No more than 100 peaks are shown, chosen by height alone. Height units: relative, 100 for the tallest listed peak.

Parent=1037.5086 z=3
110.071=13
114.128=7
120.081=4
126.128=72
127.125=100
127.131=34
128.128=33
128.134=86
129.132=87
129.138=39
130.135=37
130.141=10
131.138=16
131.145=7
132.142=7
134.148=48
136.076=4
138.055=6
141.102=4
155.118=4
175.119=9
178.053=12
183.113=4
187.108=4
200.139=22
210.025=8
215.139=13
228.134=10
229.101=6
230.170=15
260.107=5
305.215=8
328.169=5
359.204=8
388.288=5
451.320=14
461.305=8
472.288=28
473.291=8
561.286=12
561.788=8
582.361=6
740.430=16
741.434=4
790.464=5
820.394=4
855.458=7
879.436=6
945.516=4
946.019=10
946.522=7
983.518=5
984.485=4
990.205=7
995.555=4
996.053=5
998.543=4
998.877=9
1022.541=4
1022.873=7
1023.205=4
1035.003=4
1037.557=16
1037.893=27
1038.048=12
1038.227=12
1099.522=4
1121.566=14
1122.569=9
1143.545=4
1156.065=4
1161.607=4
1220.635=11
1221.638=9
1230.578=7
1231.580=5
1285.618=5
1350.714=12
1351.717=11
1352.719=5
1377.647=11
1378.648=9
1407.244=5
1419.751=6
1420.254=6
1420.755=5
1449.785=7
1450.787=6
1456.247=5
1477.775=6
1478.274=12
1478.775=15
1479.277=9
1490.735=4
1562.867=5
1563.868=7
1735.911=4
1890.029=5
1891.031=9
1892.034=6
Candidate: NIGTGVMQIETGPANHIFSC[+57.0215]GADGTMK[+304.2071]
Conf.: 99%
Runners-up: -
Theoretical neutral mass: 3109.4956 Da | Precursor mass error: +2.7 ppm | Intensity explained: 57% | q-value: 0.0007 | From protein: DmX-like protein 1 (Dmxl1, Q6PNC0) | Location: 2964-2990 | Organism: Mus musculus
Ions assigned: 127.125 (tag reporter), 129.132 (tag reporter), 128.134 (tag reporter), 126.128 (tag reporter), 134.148 (tag reporter), 129.138 (tag reporter), 130.135 (tag reporter), 127.131 (tag reporter), 128.128 (tag reporter), 200.139 (a(2)), 740.430 (y(4)), 131.138 (tag reporter), 451.320 (y(1)), 110.071 (H immonium), 1377.647 (y(10)), 228.134 (b(2)), 130.141 (tag reporter), 1378.648 (y(10) 13C), 305.215 (tag ion), 1230.578 (y(9)), 131.145 (tag reporter), 132.142 (tag reporter), 855.458 (y(5)), 582.361 (y(2)), 1231.580 (y(9) 13C), 983.518 (y(7)), 1143.545 (y(8)), 741.434 (y(4) 13C), 984.485 (b(19)(2+)), 120.081 (F immonium), 1490.735 (y(11))

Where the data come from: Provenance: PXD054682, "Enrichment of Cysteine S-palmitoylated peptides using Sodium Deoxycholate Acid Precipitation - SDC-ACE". Organisms in this study: Acyrthosiphon pisum and Mus musculus. The sample: material: tissue membrane protein fraction (pooled TMT mix of six tissues); tmt channels: kidney, heart, brain, liver, brown adipose tissue, white adipose tissue (2 replicates each), tissue mixture; extract: SDC-ACE enriched de-palmitoylated peptides; method: TMTpro labelling, high pH RP fractionation, Orbitrap Exploris 480, HCD; fraction: high pH fraction 04. Cleaved with trypsin. Ions fragmented via HCD.